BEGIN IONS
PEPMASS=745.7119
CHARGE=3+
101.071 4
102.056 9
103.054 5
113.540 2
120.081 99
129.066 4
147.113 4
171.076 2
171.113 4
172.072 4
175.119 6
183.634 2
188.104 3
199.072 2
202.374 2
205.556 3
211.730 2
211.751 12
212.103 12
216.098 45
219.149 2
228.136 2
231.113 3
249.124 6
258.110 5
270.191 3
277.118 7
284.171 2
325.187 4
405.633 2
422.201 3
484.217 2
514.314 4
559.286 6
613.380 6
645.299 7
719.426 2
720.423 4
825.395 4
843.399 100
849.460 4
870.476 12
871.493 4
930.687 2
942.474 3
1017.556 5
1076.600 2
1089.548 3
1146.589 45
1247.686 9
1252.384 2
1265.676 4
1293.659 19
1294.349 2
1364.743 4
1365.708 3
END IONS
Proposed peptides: {"RLPFVQEFEFVPTSGYYR": "99%"}
Calculated mass: 2234.1160 Da; Error: -1.0 ppm; Organism: Bacillus subtilis; Neutral mass: 2234.114 Da; Residues the ladder does not order: R1-L2, P3-F4, Q6-E7, P12-T13, S14-Y17
Fragment assignments: y1 at 175.12, y5 at 645.30, y7 at 843.40, y7 2+ at 422.20, y8 at 942.47, y9 at 1089.55, b2 at 270.19, b4 at 514.31, b5 at 613.38, b7 at 870.48, b8 at 1017.56, b9 at 1146.59, b10 at 1293.66, y3-NH3 at 484.22, y7-H2O at 825.40, int. VQ at 228.14, int. EF-CO at 249.12, int. QE at 258.11, int. EF at 277.12, imm. Q at 101.07, imm. E at 102.06, imm. F at 120.08

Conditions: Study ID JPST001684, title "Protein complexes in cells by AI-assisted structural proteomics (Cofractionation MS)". Sample species: Bacillus subtilis subsp. subtilis str. 168. enzyme=trypsin. MS/MS acquired on Q Exactive.